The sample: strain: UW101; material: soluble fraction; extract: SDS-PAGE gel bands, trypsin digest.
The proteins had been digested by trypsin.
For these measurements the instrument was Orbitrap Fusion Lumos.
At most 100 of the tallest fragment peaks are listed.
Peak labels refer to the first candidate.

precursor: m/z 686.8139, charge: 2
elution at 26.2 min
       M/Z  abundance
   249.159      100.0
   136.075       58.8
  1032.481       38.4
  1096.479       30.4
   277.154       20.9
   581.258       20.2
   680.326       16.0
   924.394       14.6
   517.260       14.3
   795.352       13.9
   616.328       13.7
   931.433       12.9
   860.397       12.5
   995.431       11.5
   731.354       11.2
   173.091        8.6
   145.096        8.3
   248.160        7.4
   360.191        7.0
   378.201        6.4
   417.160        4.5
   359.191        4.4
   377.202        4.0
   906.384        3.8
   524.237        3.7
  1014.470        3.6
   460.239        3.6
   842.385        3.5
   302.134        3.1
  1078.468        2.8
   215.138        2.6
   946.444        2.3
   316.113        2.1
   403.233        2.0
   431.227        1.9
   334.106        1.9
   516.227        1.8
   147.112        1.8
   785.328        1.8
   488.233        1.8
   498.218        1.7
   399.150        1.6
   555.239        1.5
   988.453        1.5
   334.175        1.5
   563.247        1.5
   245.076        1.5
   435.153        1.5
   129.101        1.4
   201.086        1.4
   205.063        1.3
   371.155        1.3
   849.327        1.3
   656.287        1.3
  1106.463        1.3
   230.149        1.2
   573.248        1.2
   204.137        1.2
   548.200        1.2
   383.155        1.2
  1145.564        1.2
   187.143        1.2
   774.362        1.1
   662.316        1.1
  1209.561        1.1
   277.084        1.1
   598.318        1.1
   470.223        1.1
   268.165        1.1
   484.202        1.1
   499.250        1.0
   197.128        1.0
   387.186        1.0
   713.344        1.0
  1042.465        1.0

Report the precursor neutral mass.
M = (m/z − 1.00728) × 2 = 1371.613 Da.

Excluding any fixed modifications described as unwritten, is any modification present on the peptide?
Affirmative: oxidation on M9.

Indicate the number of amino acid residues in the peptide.
It contains 12 residues.

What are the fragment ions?
147.112	y1
248.160	y2
377.202	y3
524.237	y4
581.258	y5
680.326	y6
795.352	y7
924.394	y8
995.431	y9
498.218	y9++
1096.479	y10
1209.561	y11
277.154	b2
378.201	b3
129.101	y1-H2O
230.149	y2-H2O
359.191	y3-H2O
460.239	y4-CH4SO
517.260	y5-CH4SO
563.247	y5-H2O
616.328	y6-CH4SO
662.316	y6-H2O
731.354	y7-CH4SO
860.397	y8-CH4SO
906.384	y8-H2O
931.433	y9-CH4SO
1032.481	y10-CH4SO
1078.468	y10-H2O
1145.564	y11-CH4SO
360.191	b3-H2O
431.227	b4-H2O
774.362	b7-H2O
249.159	a2
145.096	internal TA-CO
173.091	internal TA
187.143	internal IT-CO
197.128	internal IT-H2O
201.086	internal AE
205.063	internal GM(ox)
215.138	internal IT
245.076	internal ED
277.084	internal M(ox)E
302.134	internal TAE
316.113	internal AED
334.106	internal GM(ox)E
417.160	internal TAED
435.153	internal GM(ox)ET
136.075	imm. Y

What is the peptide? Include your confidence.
{"YITAEDVGM(ox)ETK": 0.99}

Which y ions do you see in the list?
y1, y2, y3, y4, y5, y6, y7, y8, y9, y10 and y11.

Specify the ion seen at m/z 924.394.
That peak, m/z 924.394, is y8: the last 8 residues (EDVGMETK), charge 1+.